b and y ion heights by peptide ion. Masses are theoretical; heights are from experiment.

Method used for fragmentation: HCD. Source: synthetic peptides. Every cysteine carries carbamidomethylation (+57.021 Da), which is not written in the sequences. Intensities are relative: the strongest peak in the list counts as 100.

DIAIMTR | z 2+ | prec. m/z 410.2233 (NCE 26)
175.119 3 y1
229.118 25 b2
276.167 2 y2
300.155 10 b3
407.207 21 y3
520.291 21 y4
591.328 100 y5

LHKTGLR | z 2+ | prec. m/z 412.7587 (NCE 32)
175.119 29 y1
251.150 49 b2
287.687 1 y5²⁺
345.224 5 y3
356.217 72 y6²⁺
379.245 1 b3
446.272 42 y4
480.293 1 b4
537.314 1 b5
574.367 100 y5
711.426 6 y6

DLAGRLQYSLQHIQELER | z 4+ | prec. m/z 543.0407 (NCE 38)
175.119 50 y1
229.118 41 b2
300.155 5 b3
304.162 8 y2
417.246 20 y3
462.749 25 y7²⁺
546.288 27 y4
583.320 4 y9²⁺
624.003 13 y15³⁺
626.836 9 y10²⁺
647.682 51 y16³⁺
674.347 100 y5
708.367 8 y11²⁺
748.404 6 b13²⁺
754.421 5 b7
787.431 86 y6
924.490 57 y7
1052.548 14 y8

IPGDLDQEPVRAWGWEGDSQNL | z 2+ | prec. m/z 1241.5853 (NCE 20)
211.144 25 b2
246.145 10 y2
383.193 27 b4
461.235 19 y4
496.277 11 b5
611.304 62 b6
633.284 28 y6
739.362 17 b7
739.375 17 b13²⁺
762.326 24 y7
868.405 53 b8
1005.427 47 y9
1011.471 85 b18²⁺
1050.493 22 y18²⁺
1064.526 19 b10
1119.016 63 b20²⁺
1136.517 40 y20²⁺
1176.038 89 b21²⁺
1185.043 100 y21²⁺
1191.506 16 y10
1291.664 20 b12
1418.645 13 y12
1477.743 32 b13
1534.765 14 b14
1614.766 34 y14
1720.844 18 b15
1849.887 26 b16
1871.867 23 y16